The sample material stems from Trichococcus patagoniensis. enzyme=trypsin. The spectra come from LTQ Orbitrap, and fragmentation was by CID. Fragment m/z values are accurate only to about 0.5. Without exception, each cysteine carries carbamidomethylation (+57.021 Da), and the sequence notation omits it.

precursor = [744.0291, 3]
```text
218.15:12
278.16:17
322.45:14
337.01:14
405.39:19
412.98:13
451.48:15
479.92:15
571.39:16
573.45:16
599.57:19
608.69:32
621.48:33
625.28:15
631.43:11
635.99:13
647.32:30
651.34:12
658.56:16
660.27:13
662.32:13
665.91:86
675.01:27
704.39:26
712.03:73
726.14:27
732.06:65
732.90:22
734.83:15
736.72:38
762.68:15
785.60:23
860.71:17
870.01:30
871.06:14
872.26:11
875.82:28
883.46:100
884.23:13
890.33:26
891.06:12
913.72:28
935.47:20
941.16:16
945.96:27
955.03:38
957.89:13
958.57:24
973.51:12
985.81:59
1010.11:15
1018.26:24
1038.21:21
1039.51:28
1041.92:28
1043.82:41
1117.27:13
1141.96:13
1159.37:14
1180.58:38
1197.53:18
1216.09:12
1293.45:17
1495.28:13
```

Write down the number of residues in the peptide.
Residues: 20.

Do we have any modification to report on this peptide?
No reportable modification.

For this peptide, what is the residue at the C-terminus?
That is arginine (R).

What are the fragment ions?
y2+ +FR 322.45 | y3+ +E 451.48 | y5+ +GI 621.48 | y6+ +D 736.72 | y7+ +F 883.46 | y14++ 785.60 | y17++ +EDT 957.89 | b12++ 608.69 | b18++ 955.03 | a7+ 704.39

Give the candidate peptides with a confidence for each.
ESVEDTAKVLGSMFDGIEFR
Reliability: 0.99

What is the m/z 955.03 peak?
m/z 955.03: b18++, the first 18 residues (ESVEDTAKVLGSMFDGIE), charge 2+.

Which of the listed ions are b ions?
b12 and b18.

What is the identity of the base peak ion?
The ion observed at m/z 883.46 is y7+. It represents the last 7 residues (FDGIEFR), charge 1+.